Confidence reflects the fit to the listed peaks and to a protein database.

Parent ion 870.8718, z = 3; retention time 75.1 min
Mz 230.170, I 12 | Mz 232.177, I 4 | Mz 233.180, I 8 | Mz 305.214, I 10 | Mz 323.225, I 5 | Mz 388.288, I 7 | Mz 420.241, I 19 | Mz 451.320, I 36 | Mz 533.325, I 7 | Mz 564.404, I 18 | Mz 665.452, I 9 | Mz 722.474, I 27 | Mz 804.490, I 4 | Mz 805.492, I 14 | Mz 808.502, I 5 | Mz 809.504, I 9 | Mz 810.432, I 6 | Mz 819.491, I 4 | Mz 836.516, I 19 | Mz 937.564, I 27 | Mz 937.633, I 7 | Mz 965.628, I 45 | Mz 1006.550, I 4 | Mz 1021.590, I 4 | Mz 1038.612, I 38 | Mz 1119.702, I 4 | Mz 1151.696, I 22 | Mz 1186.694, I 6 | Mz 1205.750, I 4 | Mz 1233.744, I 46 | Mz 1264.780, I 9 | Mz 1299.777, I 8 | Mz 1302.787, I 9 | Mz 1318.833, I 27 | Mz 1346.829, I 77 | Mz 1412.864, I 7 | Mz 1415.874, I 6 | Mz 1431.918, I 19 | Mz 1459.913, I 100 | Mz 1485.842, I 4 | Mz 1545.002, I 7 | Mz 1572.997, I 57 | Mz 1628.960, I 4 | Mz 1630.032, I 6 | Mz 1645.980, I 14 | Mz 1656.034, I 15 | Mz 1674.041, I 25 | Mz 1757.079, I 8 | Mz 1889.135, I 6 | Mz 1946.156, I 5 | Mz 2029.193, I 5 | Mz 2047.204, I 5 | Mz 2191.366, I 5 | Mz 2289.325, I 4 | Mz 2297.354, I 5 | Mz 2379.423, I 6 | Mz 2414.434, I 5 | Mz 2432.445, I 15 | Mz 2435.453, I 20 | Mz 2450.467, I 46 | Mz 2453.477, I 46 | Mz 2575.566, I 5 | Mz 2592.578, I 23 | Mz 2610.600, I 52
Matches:
1) [TMTpro]-DIK[TMTpro]PGNLLLTTNGTLK[TMTpro], probability 99%
Theoretical neutral mass: 2609.5938 Da
Intensity explained: 73%
Backbone bonds with an ion: 14 of 15
Protein match: Serine/threonine-protein kinase STK11 (Stk11, D4AE59)
Residues: 176-191
Protein's organism: Rattus norvegicus
Observed mass: 2609.594 Da
Residues whose order the peaks leave open: P4-G5
Identified fragments: 1459.913 = b8; 1346.829 = b7; 1572.997 = b9; 2610.600 = p; 1233.744 = b6; 965.628 = b3; 1038.612 = y7; 451.320 = y1; 722.474 = y4; 937.564 = y6; 1318.833 = a7; 1674.041 = b10; 1151.696 = y8; 1431.918 = a8; 420.241 = b1; 836.516 = y5; 564.404 = y2; 1656.034 = b10-H2O; 1645.980 = y13; 305.214 = intact tag; 665.452 = y3; 1264.780 = y9; 1757.079 = b11-H2O; 533.325 = b2; 1545.002 = a9; 937.633 = a3; 1889.135 = b12; 2029.193 = b14-H2O; 2047.204 = b14; 2191.366 = y15; 1946.156 = b13; 1021.590 = y7-NH3; 1205.750 = a6; 819.491 = y5-NH3; 1628.960 = y13-NH3; 1119.702 = b5

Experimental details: Origin (species): Rattus norvegicus. Recorded for this sample: material: hippocampus; time: aged (70 weeks old at start); tmt mix: ethanol gavage and water gavage rats; fraction: 18. Digestion of the proteins employed trypsin. Note that the instrument was Q Exactive HF.